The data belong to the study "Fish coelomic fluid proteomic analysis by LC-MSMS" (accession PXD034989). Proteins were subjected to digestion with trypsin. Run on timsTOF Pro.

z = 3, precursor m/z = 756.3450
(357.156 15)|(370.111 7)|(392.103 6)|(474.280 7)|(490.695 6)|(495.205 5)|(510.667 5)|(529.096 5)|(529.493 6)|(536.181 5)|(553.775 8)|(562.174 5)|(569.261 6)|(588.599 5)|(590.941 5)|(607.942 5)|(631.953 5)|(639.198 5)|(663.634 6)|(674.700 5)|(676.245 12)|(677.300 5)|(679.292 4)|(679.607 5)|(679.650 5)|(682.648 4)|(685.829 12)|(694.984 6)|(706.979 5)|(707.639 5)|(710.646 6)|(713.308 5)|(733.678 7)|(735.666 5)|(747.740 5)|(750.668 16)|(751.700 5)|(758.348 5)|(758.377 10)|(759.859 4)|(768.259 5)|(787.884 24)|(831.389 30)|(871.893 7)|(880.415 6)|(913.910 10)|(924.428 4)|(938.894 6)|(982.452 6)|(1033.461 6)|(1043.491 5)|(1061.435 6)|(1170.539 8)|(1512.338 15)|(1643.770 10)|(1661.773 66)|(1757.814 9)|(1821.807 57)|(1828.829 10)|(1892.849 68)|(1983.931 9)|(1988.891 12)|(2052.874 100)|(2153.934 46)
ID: LTC[Carbamidomethyl]AC[Carbamidomethyl]SGFTVSSTHM[Oxidation]HWIR (confidence 99%)
Chemical formula: C96H147N29O29S3
Theoretical neutral mass: 2266.0082 Da
Precursor mass error: +2.2 ppm
Share of listed intensity explained: 62%
Bond coverage: 10 of 18
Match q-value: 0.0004
Neutral mass: 2266.013 Da
Order not fixed by the main ion series: G7-F8, T9-V10, S11-H14, M15-H16, W17-R19
Marked peaks: 474.280 y3, 758.377 y5, 1170.539 y9, 685.829 y11++, 787.884 y13++, 1661.773 y14, 831.389 y14++, 1821.807 y15, 1892.849 y16, 2052.874 y17, 2153.934 y18, 1643.770 y14-H2O, 1757.814 y15-CH4SO, 357.156 b3-H2O, 750.668 p-NH3+++, 392.103 internal C[Carbamidomethyl]AC[Carbamidomethyl]